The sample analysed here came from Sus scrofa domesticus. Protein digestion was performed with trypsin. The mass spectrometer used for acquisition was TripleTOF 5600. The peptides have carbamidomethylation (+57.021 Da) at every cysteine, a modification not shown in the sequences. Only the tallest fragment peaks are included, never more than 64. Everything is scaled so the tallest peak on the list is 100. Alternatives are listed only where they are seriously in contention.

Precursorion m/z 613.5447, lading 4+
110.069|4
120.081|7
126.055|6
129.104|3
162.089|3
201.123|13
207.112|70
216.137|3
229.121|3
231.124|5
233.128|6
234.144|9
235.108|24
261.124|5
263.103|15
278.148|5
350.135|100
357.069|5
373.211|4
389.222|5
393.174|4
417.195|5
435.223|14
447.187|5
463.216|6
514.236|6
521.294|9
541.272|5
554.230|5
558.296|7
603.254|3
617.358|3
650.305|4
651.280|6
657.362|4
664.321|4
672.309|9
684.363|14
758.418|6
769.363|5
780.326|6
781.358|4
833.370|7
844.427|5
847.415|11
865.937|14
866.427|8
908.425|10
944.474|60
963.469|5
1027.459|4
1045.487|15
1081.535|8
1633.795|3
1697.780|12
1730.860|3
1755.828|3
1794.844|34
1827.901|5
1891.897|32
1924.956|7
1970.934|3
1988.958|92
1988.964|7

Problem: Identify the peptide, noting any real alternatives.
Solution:
1. SFDIPPPPM(ox)DEKHPYYSSISK (prob. 99%)

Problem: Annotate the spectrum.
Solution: imm(H) 110.069; imm(F) 120.081; y_1-H2O 129.104; internal SI 201.123; a_2 207.112; y_2-H2O 216.137; internal DI 229.121; internal PY-CO 233.128; y_2 234.144; b_2 235.108; internal PY 261.124; internal FD 263.103; b_3 350.135; internal PPPP 389.222; a_4 435.223; b_4 463.216; y_5 521.294; y_9^2 541.272; internal PPPM(ox)D 554.230; internal PPPPM(ox)D 651.280; y_6 684.363; y_7 847.415; y_8 944.474; y_9 1081.535; y_14-CH4SO 1633.795; y_14 1697.780; y_15 1794.844; y_16-CH4SO 1827.901; y_16 1891.897; y_17-CH4SO 1924.956; y_17-H2O 1970.934; y_17 1988.958